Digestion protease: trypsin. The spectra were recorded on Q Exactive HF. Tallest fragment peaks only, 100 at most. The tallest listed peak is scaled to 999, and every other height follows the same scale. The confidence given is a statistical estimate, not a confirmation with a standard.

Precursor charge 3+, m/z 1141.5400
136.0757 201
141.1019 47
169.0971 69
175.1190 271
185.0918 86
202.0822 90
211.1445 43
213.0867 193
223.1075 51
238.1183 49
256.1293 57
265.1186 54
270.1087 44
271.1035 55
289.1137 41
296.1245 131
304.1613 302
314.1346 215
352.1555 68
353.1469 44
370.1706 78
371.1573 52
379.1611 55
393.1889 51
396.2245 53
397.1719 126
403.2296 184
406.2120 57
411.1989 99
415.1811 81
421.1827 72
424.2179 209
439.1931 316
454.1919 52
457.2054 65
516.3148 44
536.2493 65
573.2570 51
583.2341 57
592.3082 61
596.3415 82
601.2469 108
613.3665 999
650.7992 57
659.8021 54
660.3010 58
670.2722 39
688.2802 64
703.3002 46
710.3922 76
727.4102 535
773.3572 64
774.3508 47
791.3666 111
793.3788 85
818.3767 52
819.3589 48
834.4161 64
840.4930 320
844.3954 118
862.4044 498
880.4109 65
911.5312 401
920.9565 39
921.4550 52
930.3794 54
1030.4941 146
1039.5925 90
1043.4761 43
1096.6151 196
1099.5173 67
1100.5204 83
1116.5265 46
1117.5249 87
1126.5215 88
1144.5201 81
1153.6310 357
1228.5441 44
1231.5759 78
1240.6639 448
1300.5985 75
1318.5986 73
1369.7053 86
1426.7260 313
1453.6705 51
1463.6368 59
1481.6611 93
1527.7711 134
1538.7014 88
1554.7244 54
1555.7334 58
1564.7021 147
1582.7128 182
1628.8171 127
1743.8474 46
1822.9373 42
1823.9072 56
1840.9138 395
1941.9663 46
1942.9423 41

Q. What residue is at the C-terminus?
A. Arginine, R.

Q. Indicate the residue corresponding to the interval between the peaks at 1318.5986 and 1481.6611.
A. Subtraction gives 163.0625, which matches the residue mass of tyrosine (Y) (163.0633).

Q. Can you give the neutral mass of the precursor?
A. 3421.598 Da = 3 × (m/z − 1.00728).

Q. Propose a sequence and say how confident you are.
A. AETHPPGTAPASNSYTPDTTGESGGQALNPLVER, very strong

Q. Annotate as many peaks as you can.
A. y5 613.37, y6 727.41, b9 862.40, y12 1240.66, y8 911.53, y18 1840.91, y11 1153.63, y7 840.49, b4 439.19, y14 1426.73, y2 304.16, y1 175.12, int(TPD) 314.13, int(PPGTA) 424.22, immonium Y 136.08, y10 1096.62, int(PD) 213.09, y3 403.23, b16 1582.71, b16-H2O 1564.70, b11 1030.49, y15 1527.77, int(TPD-H2O) 296.12, y16 1628.82, b9-H2O 844.40, b8 791.37, int(PDTTGE) 601.25, a4 411.20, b15 1481.66, y9 1039.59, int(SN) 202.08, b12 1117.52, y13 1369.71, int(PD-CO) 185.09, b12-H2O+i 1100.52, y5-NH3 596.34, int(TPDT) 415.18, int(PASN) 370.17, b13 1231.58, b14-H2O 1300.60, b14 1318.60, b4-H2O 421.18, int(AP) 169.10, b12-H2O 1099.52, int(PASNS) 457.21, b5 536.25, b8-H2O 773.36, a16+i 1555.73, b14²⁺+i 660.30, int(PGT) 256.13, b14-H2O²⁺ 650.80, int(SNS-H2O) 271.10, b14²⁺ 659.80, a16 1554.72, int(YT) 265.12, int(ALNP) 396.22, y18²⁺+i 921.46, a15 1453.67, int(PGT-H2O) 238.12, int(AP-CO) 141.10, y17 1743.85, y19 1941.97, y4 516.31, int(PL) 211.14, int(SNS) 289.11, y18²⁺ 920.96

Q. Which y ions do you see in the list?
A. y1, y2, y3, y4, y5, y6, y7, y8, y9, y10, y11, y12, y13, y14, y15, y16, y17, y18 and y19.